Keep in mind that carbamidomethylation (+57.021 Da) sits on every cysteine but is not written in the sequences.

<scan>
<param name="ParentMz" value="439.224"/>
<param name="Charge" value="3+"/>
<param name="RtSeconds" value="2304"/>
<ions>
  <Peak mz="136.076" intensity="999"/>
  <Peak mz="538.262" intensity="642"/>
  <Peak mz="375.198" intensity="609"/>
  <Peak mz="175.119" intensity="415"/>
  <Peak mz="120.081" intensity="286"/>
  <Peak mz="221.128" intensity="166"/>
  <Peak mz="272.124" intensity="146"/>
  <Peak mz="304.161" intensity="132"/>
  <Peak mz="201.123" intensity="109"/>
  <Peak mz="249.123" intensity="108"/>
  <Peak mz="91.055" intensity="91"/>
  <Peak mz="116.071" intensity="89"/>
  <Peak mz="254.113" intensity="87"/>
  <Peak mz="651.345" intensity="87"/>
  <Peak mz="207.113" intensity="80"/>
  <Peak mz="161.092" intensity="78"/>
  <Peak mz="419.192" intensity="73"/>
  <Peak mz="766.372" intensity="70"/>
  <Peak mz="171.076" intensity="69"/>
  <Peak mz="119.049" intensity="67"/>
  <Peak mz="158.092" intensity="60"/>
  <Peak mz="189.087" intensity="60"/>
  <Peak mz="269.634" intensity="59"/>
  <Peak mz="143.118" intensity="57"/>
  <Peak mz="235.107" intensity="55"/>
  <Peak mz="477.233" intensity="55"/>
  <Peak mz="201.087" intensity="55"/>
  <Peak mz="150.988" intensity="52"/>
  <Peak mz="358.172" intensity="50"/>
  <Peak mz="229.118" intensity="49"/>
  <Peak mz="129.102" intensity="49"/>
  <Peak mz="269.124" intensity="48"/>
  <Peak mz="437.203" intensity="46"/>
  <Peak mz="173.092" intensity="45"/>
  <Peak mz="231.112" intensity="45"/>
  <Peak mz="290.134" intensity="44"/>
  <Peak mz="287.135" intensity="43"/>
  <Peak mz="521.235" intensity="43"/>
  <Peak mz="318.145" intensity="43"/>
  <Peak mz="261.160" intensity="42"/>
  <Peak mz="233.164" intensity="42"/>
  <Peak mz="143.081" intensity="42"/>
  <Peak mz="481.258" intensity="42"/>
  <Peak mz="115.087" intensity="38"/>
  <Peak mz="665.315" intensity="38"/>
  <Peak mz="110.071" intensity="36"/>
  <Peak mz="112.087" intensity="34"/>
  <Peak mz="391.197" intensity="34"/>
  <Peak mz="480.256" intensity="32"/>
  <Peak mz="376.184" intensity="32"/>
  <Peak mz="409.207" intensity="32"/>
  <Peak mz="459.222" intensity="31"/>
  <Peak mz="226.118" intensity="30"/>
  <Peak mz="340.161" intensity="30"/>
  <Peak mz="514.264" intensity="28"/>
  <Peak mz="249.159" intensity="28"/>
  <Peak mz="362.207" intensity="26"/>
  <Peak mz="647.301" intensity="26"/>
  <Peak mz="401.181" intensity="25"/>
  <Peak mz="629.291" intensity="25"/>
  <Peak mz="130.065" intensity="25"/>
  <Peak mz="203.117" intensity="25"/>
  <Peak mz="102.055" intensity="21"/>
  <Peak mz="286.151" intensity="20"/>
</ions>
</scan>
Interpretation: TSTFLDIYAER, 0.99
Molecular formula: C59H90N14O20
Bonds covered: 9 of 10
Measured neutral mass: 1314.650 Da
Residues the ladder does not order: T1-S2
Peaks accounted for: 102.055 (imm E), 112.087 (imm R-NH3), 120.081 (imm F), 136.076 (imm Y), 158.092 (y1-NH3), 161.092 (a2), 171.076 (b2-H2O), 173.092 (internal AE-CO), 175.119 (y1), 189.087 (b2), 201.087 (internal AE), 201.123 (internal LD-CO), 207.113 (internal YA-CO), 221.128 (internal TF-CO), 229.118 (internal LD), 231.112 (internal TF-H2O), 233.164 (internal FL-CO), 235.107 (internal YA), 249.123 (internal TF), 261.160 (internal FL), 269.634 (y4++), 272.124 (b3-H2O), 286.151 (y2-H2O), 287.135 (y2-NH3), 290.134 (b3), 304.161 (y2), 358.172 (y3-NH3), 362.207 (internal TFL), 375.198 (y3), 376.184 (internal FLD), 409.207 (a4), 419.192 (b4-H2O), 437.203 (b4), 477.233 (internal TFLD), 521.235 (y4-NH3), 538.262 (y4), 647.301 (b6-H2O), 651.345 (y5), 665.315 (b6), 766.372 (y6)

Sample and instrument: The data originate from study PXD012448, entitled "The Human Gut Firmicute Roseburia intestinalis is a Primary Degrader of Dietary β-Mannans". The material is from Roseburia intestinalis L1-82. The sample: strain: L1-82; genome: PRJNA30005; medium: YCFA with 0.5% glucose; time: mid-exponential phase. For digestion, trypsin was used. The fragmentation method was HCD, and the measurements were made on Q Exactive.